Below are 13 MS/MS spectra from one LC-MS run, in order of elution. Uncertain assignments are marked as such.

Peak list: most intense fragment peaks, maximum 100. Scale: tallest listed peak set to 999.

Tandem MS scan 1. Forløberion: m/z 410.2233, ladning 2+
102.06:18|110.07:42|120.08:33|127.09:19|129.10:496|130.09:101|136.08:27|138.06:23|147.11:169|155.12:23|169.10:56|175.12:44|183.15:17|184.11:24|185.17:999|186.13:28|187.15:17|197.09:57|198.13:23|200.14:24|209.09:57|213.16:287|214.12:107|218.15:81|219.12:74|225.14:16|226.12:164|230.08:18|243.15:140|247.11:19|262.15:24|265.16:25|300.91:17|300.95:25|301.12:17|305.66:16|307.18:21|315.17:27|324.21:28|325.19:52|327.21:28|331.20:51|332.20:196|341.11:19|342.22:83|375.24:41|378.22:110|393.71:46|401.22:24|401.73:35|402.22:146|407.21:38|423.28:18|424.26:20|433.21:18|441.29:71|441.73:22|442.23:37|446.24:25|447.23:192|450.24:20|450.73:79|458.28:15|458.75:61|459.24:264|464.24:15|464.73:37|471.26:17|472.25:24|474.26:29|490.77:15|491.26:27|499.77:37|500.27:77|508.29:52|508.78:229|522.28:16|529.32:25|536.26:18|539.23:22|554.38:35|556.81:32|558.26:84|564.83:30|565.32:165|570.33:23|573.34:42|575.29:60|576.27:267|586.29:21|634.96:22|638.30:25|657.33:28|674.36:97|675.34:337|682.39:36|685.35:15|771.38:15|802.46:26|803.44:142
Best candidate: M(ox)VIEPSK
Confidence: 90%
Runners-up: none
Cleavages seen: 3 of 6
Peaks accounted for: y1 147.11; y3 331.20; y5 573.34; b2 247.11; y1-H2O 129.10; y1-NH3 130.09; y4-H2O 442.23; a2 219.12; parent-CH4SO^2 378.22; parent-H2O^2 401.22; imm E 102.06
Another precursor seems to contribute: VLVNKVENNAK, charge 3, m/z 409.91; its peaks: b2 213.16; y2 218.15; y3 332.20; y4 446.24; b5 554.38; y5 575.29; y6 674.36

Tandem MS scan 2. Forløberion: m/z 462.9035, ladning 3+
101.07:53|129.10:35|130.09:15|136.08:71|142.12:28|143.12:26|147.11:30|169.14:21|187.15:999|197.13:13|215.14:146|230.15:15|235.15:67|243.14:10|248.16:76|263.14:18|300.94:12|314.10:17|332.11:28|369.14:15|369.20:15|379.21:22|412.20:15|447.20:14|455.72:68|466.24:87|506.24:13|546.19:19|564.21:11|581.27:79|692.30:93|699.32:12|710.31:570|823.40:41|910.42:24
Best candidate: YVLTPNSQDHGR
Confidence: 90%
Runners-up: none
Cleavages seen: 4 of 11; Protein's organism: Leuconostoc gelidum
Peaks accounted for: y6 699.32; y8 910.42; y8^2 455.72; y9^2 506.24; b2 263.14; y8-NH3^2 447.20; a2 235.15; imm Q 101.07; imm Y 136.08
Another precursor seems to contribute: TIEDSMTK, charge 2, m/z 462.73; its peaks: y1 147.11; b2 215.14; y2 248.16; y3 379.21; y4 466.24; y5 581.27; y6 710.31; y7 823.40

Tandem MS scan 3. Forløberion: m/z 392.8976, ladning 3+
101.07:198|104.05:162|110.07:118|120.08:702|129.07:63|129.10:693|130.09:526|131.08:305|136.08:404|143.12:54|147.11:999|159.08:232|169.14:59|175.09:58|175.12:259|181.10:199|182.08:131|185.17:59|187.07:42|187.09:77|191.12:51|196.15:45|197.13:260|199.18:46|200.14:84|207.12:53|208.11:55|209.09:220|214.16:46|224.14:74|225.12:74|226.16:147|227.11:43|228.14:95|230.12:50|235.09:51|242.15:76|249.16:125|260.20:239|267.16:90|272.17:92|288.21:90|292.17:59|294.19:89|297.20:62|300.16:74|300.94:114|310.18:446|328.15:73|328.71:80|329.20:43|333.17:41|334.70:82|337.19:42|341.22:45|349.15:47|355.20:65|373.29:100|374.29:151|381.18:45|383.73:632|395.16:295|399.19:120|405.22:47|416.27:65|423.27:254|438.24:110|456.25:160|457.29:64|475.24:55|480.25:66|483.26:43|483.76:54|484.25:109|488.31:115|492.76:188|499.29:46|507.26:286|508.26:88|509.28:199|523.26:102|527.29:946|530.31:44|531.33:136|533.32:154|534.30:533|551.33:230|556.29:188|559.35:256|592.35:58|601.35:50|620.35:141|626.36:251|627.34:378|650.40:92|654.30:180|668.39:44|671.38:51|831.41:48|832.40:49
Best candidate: KPETAVQLYK
Confidence: 99%
Runners-up: none
Cleavages seen: 8 of 9
Peaks accounted for: y1 147.11; y2 310.18; y3 423.27; y4 551.33; y5 650.40; b2 226.16; b3 355.20; b4 456.25; b5 527.29; b6 626.36; y1-H2O 129.10; y1-NH3 130.09; y2-H2O 292.17; y4-H2O 533.32; y4-NH3 534.30; b3-H2O 337.19; b4-H2O 438.24; b5-H2O 509.28; a5 499.29; int PET 328.15; int VQL 341.22; int PETA 399.19; int QLY 405.22; imm Q 101.07; imm Y 136.08

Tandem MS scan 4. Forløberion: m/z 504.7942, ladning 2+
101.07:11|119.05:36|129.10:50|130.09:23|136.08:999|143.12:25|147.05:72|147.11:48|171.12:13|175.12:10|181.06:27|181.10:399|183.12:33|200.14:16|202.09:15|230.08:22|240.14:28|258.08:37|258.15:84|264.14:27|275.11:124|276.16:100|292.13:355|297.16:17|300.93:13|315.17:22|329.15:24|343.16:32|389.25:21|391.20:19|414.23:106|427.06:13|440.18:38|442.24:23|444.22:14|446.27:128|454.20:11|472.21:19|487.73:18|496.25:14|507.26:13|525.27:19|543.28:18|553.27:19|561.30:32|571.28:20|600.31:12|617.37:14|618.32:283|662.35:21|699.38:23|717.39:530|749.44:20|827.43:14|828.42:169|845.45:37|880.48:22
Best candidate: KMAYQVIR
Confidence: 50%
Runners-up: other, 50%
Peaks accounted for: y1 175.12; y6 749.44; y7 880.48; imm Y 136.08

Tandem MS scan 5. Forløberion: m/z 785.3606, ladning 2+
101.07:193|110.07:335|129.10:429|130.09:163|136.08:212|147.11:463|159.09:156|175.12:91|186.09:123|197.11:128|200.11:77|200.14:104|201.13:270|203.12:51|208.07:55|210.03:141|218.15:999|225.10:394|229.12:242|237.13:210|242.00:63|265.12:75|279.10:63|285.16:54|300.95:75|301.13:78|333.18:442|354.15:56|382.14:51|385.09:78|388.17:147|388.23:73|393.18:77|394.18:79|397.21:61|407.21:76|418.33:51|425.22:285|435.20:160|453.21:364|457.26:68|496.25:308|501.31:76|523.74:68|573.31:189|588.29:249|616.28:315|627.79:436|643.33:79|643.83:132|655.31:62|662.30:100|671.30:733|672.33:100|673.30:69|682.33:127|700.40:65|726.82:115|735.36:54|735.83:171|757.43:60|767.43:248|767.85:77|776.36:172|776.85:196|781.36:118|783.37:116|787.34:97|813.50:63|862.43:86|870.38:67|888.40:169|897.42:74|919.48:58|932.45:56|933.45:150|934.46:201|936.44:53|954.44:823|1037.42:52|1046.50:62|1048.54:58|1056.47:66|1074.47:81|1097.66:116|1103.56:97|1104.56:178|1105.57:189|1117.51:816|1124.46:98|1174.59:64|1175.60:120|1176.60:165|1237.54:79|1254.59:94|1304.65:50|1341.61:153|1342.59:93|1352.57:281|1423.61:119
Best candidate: VESHYGNTWYDAK
Confidence: 99%
Runners-up: none
Cleavages seen: 12 of 12
Peaks accounted for: y1 147.11; y2 218.15; y3 333.18; y4 496.25; y5 682.33; y6 783.37; y7 897.42; y8 954.44; y9 1117.51; y10^2 627.79; y11 1341.61; y11^2 671.30; y12^2 735.83; b2 229.12; b4 453.21; b5 616.28; b6 673.30; b7 787.34; b8 888.40; b9 1074.47; b10 1237.54; b11 1352.57; b12 1423.61; y1-H2O 129.10; y1-NH3 130.09; y2-H2O 200.14; y8-H2O 936.44; y11-H2O^2 662.30; y12-H2O^2 726.82; b4-H2O 435.20; b8-H2O 870.38; b9-H2O 1056.47; a2 201.13; a4 425.22; a5 588.29; parent-H2O^2 776.36; parent-NH3^2 776.85; int SH-CO 197.11; int SH 225.10; int YD 279.10; int HY 301.13; int ESH 354.15; int SHY 388.17; imm H 110.07; imm Y 136.08; imm W 159.09

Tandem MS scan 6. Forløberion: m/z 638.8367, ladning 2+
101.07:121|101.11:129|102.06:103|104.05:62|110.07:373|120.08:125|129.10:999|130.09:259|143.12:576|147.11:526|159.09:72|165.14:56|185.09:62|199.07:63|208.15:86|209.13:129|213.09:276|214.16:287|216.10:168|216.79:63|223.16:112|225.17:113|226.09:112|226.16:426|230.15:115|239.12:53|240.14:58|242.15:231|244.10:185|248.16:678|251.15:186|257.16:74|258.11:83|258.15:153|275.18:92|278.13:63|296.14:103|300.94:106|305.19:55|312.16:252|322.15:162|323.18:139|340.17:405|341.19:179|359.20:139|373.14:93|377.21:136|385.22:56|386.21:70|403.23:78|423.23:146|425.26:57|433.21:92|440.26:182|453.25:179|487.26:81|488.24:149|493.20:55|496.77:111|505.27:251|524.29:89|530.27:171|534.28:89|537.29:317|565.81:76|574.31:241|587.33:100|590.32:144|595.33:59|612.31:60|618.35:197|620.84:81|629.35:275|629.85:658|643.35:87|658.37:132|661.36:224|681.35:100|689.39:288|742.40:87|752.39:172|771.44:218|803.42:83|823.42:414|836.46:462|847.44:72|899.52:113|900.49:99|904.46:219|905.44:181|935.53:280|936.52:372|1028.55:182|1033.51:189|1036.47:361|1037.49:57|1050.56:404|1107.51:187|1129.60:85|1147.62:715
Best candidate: TTHLAAFMQQK picked at isotope +1
Confidence: 90%
Runners-up: none
Cleavages seen: 9 of 10
Peaks accounted for: y1 147.11; y2 275.18; y3 403.23; y4 534.28; y5 681.35; y6 752.39; y7 823.42; y8 936.52; y9^2 537.29; b3 340.17; b4 453.25; b5 524.29; b6 595.33; b7 742.40; y1-H2O 129.10; y1-NH3 130.09; y2-H2O 257.16; y2-NH3 258.15; y3-H2O 385.22; y3-NH3 386.21; b2-H2O 185.09; b3-H2O 322.15; a4 425.26; imm Q 101.07; imm K 101.11; imm M 104.05; imm H 110.07; imm F 120.08
Another precursor seems to contribute: KPDVFAIQETK, charge 2, m/z 638.36; its peaks: b2 226.16; y2 248.16; b3 341.19; y3 377.21; b4 440.26; y4 505.27; y5 618.35; b6 658.37; y6 689.39; b7 771.44; y7 836.46; y8 935.53; b9 1028.55; y9 1050.56; b10 1129.60; y10 1147.62

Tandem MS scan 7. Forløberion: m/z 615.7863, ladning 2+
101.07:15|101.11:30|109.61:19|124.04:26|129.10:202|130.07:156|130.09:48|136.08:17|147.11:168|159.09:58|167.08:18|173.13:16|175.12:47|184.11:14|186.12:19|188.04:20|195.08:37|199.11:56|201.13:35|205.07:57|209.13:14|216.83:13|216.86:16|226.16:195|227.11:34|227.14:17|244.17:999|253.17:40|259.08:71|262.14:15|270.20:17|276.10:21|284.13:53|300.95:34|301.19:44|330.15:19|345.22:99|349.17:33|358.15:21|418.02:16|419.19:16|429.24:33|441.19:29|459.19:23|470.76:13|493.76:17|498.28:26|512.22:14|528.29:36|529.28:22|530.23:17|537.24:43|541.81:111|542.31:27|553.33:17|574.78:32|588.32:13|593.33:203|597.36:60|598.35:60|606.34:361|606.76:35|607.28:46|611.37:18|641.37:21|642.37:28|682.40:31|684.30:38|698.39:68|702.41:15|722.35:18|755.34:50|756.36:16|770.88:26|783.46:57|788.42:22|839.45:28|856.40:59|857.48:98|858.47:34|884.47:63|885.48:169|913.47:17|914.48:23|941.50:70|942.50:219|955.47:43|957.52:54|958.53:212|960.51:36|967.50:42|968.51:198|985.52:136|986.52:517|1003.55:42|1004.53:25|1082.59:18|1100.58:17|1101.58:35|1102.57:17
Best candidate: QM(ox)VTAFGMSDK
Confidence: 90%
Runners-up: none
Cleavages seen: 7 of 10
Peaks accounted for: y1 147.11; y2 262.14; y3 349.17; y5 537.24; y7 755.34; y8 856.40; y9 955.47; b2 276.10; y1-H2O 129.10; y1-NH3 130.09; b2-NH3 259.08; b3-NH3 358.15; b4-NH3 459.19; b5-NH3 530.23; a1 101.07; imm K 101.11

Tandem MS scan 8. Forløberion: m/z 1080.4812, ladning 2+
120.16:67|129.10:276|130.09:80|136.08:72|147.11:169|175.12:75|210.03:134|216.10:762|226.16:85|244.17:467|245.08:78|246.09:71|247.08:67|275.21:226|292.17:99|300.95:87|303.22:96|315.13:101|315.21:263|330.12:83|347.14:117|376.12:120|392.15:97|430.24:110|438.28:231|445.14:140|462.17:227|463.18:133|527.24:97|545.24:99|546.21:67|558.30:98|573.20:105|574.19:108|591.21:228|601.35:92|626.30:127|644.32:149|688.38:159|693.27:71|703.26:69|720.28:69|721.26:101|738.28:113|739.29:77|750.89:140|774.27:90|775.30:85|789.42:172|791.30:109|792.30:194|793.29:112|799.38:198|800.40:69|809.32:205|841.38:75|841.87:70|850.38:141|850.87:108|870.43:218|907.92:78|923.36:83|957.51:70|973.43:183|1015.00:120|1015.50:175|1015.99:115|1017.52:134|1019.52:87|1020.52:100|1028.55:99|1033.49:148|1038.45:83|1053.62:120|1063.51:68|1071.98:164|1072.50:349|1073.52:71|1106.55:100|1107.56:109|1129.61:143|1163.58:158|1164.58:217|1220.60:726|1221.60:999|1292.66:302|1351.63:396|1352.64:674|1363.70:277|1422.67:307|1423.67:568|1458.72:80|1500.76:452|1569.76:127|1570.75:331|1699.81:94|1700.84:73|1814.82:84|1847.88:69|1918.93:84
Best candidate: TNMDEFAMGGSTETSYYKK
Confidence: 99%
Runners-up: none
Cleavages seen: 15 of 18
Peaks accounted for: y1 147.11; y2 275.21; y3 438.28; y5 688.38; y6 789.42; y8 1019.52; y9 1106.55; y10 1163.58; y11 1220.60; y12 1351.63; y13 1422.67; y14 1569.76; b2 216.10; b3 347.14; b4 462.17; b5 591.21; b6 738.28; b7 809.32; y1-H2O 129.10; y1-NH3 130.09; y15-NH3^2 841.38; b3-NH3 330.12; b4-NH3 445.14; b5-H2O 573.20; b5-NH3 574.19; b6-H2O 720.28; b6-NH3 721.26; b7-NH3 792.30; parent-NH3^2 1071.98; int MGG 246.09; int MDE 376.12; int DEF 392.15; imm Y 136.08; y8+i 1020.52; y9+i 1107.56; y10+i 1164.58; y11+i 1221.60

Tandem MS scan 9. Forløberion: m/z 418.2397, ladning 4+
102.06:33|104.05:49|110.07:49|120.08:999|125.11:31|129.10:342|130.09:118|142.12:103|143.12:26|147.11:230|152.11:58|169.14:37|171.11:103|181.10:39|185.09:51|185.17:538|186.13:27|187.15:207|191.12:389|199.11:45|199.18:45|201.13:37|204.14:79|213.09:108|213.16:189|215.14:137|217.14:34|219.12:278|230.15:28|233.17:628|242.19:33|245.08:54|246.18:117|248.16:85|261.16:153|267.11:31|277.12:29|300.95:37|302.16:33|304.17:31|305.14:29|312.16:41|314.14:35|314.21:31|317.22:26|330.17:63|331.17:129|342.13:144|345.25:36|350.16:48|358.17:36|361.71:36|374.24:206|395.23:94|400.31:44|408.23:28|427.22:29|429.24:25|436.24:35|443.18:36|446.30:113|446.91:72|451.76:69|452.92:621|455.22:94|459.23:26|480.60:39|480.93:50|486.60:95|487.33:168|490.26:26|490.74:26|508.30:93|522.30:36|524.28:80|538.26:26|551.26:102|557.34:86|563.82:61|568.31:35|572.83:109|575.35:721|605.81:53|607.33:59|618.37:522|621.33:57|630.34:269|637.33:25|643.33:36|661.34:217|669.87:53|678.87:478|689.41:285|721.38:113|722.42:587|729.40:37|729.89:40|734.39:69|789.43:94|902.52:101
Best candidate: VLTPDEILKHEFTK
Confidence: 99%
Runners-up: none
Cleavages seen: 12 of 13
Peaks accounted for: y1 147.11; y2 248.16; y3 395.23; y4 524.28; y5 661.34; y5^2 331.17; y6 789.43; y7 902.52; y7^2 451.76; y8^2 508.30; y9^2 572.83; y10^2 630.34; y11^2 678.87; y11^3 452.92; y12^2 729.40; y12^3 486.60; b2 213.16; b3 314.21; y1-H2O 129.10; y1-NH3 130.09; y2-H2O 230.15; y5-H2O 643.33; y9-H2O^2 563.82; y10-H2O^2 621.33; y11-H2O^2 669.87; b6-H2O 637.33; a2 185.17; int TPD 314.14; int PDE 342.13; int DEI 358.17; int LTPD 427.22; int TPDE 443.18; int PDEI 455.22; int PDEIL 568.31; imm E 102.06; imm H 110.07; imm F 120.08; y12^2+i 729.89
Another precursor seems to contribute: FAMIGLGK, charge 2, m/z 418.74; its peaks: y2 204.14; b2 219.12; y3 317.22; b3 350.16; y4 374.24; y5 487.33; y6 618.37; y7 689.41

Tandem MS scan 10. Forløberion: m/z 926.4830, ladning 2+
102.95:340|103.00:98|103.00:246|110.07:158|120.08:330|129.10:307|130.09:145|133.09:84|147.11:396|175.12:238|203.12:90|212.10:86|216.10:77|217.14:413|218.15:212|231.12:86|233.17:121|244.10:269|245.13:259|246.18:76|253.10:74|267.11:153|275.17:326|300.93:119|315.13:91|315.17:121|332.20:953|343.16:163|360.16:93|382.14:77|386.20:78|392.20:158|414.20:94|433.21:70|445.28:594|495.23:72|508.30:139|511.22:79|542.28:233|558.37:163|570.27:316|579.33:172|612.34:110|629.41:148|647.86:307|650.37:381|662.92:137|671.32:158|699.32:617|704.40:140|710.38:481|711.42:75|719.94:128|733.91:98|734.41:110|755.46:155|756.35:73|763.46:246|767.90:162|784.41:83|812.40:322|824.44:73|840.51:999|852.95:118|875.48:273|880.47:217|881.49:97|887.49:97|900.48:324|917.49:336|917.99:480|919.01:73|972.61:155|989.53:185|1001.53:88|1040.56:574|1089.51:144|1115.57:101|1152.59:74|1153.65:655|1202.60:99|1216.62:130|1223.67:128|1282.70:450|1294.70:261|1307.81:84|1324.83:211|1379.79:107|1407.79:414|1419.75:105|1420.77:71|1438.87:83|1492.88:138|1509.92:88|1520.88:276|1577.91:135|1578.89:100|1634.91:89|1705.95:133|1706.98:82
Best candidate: FGLDHEINYIAASFVR
Confidence: 99%
Runners-up: none
Cleavages seen: 12 of 15; Protein's organism: Leuconostoc gelidum
Peaks accounted for: y1 175.12; y4 508.30; y5 579.33; y6 650.37; y7 763.46; y9 1040.56; y10 1153.65; y11 1282.70; y12 1419.75; y12^2 710.38; y13^2 767.90; y14^2 824.44; y15^2 852.95; b4 433.21; b5 570.27; b6 699.32; b7 812.40; b9 1089.51; b10 1202.60; a5 542.28; a6 671.32; a7 784.41; parent-H2O^2 917.49; int DHE 382.14; int LDHE 495.23; imm H 110.07; imm F 120.08; parent-H2O^2+i 917.99

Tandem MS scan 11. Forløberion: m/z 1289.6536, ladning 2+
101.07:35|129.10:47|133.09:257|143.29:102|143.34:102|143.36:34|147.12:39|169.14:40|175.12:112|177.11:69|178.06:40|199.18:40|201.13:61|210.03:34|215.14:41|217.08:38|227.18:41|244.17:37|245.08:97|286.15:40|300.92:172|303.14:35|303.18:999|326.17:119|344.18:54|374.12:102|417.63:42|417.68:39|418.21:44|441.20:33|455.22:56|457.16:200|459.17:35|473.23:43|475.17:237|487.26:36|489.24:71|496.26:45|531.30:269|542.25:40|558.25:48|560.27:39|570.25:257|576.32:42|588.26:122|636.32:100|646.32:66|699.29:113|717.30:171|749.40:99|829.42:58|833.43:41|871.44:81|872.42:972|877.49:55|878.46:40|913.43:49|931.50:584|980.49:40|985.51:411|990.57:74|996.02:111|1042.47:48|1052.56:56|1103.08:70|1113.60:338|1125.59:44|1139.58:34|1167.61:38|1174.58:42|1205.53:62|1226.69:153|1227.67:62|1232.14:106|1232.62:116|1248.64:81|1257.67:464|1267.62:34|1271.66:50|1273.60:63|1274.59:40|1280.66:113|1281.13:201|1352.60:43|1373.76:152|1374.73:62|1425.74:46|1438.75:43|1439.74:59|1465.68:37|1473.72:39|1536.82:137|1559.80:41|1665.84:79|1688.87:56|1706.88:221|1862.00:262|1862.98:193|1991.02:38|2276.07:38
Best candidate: DEETLEPVEYFIKLPEDIDQR
Confidence: 99%
Runners-up: none
Cleavages seen: 18 of 20
Peaks accounted for: y1 175.12; y2 303.18; y3 418.21; y4 531.30; y5 646.32; y7 872.42; y8 985.51; y9 1113.60; y10 1226.69; y11 1373.76; y12 1536.82; y13 1665.84; y13^2 833.43; y15 1862.00; y15^2 931.50; y16 1991.02; y16^2 996.02; y17^2 1052.56; y18^2 1103.08; y19^2 1167.61; y20^2 1232.14; b2 245.08; b3 374.12; b4 475.17; b5 588.26; b6 717.30; b8 913.43; b9 1042.47; b10 1205.53; b11 1352.60; b12 1465.68; b14 1706.88; b19 2276.07; y2-NH3 286.15; b4-H2O 457.16; b5-H2O 570.25; b6-H2O 699.29; b14-H2O 1688.87; a2 217.08; a5 560.27; parent-H2O^2 1280.66; parent-NH3^2 1281.13; int TL 215.14; int EPV 326.17; int ETL 344.18; int EPVE 455.22; int EETL 473.23; int PVEY 489.24; imm Q 101.07

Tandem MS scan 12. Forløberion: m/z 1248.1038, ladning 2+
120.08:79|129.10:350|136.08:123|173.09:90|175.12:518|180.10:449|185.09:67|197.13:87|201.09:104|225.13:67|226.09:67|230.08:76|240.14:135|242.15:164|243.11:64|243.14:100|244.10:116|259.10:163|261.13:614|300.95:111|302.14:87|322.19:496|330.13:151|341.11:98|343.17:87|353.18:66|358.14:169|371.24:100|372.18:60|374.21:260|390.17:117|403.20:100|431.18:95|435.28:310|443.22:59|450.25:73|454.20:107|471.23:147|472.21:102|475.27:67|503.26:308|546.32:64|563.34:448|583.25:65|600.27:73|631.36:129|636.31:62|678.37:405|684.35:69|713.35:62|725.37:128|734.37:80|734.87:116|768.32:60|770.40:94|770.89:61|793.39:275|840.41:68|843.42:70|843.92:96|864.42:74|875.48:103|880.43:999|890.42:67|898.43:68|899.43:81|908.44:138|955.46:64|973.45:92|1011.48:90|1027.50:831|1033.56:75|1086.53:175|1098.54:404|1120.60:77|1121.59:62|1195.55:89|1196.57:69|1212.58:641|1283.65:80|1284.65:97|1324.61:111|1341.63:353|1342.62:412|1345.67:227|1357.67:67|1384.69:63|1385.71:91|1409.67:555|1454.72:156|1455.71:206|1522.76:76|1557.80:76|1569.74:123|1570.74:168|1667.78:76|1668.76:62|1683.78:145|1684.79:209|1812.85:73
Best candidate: VM(ox)DPGETNLLPGMLM(ox)DIADFQR
Confidence: 80%
Runners-up: VM(ox)DPGETNLLPGM(ox)LMDIADFQR, 10%
The fragments leave the site open.
Protein's organism: Leuconostoc gelidum
Peaks accounted for for the leading candidate: y1 175.12; y3 450.25; y5 636.31; y7 864.42; y8 1011.48; y12 1409.67; y13 1522.76; b9 973.45; b10 1086.53; y12-CH4SO 1345.67; imm F 120.08

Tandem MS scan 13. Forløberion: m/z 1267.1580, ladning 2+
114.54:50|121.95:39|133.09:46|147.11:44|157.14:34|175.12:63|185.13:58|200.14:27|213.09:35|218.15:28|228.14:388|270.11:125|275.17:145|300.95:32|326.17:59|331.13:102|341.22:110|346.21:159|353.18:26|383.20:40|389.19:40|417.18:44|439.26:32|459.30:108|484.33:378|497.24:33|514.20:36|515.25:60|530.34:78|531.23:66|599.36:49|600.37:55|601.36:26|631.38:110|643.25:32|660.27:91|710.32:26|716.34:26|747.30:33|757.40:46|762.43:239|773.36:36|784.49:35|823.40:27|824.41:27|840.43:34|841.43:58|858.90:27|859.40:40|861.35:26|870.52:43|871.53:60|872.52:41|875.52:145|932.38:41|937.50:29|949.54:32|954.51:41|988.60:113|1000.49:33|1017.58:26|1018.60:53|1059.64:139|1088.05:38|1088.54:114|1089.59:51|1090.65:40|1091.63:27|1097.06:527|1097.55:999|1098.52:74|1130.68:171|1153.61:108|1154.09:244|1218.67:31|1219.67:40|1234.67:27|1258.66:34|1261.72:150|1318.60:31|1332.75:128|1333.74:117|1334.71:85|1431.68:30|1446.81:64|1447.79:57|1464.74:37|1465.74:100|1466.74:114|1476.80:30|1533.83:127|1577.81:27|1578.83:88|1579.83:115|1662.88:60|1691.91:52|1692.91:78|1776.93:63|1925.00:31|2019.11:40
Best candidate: LNLPGDFNESNAMAALIMTALAGAK
Confidence: 99%
Runners-up: none
Cleavages seen: 20 of 24
Peaks accounted for: y1 147.11; y2 218.15; y3 275.17; y4 346.21; y5 459.30; y6 530.34; y7 631.38; y8 762.43; y9 875.52; y10 988.60; y11 1059.64; y12 1130.68; y13 1261.72; y14 1332.75; y15 1446.81; y16 1533.83; y17 1662.88; y18 1776.93; y22^2 1097.06; b2 228.14; b3 341.22; b7 757.40; b9 1000.49; y22-H2O^2 1088.05; y22-NH3^2 1088.54; a2 200.14; int PGD 270.11; int NES 331.13; int LPGD 383.20; int PGDF 417.18; int PGDFN 531.23; int PGDFNE 660.27; y22^2+i 1097.55

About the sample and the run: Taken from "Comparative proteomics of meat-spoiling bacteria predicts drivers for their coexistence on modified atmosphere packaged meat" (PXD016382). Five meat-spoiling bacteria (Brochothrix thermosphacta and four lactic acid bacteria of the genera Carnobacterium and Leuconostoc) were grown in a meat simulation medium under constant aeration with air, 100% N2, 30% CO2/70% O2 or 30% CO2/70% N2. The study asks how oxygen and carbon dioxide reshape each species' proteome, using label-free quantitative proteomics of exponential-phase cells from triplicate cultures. Sample details: material: bacterial cells; medium: meat simulation medium; time: exponential growth phase. Digestion protease: trypsin. Instrument: Q Exactive HF-X (fragmentation by HCD).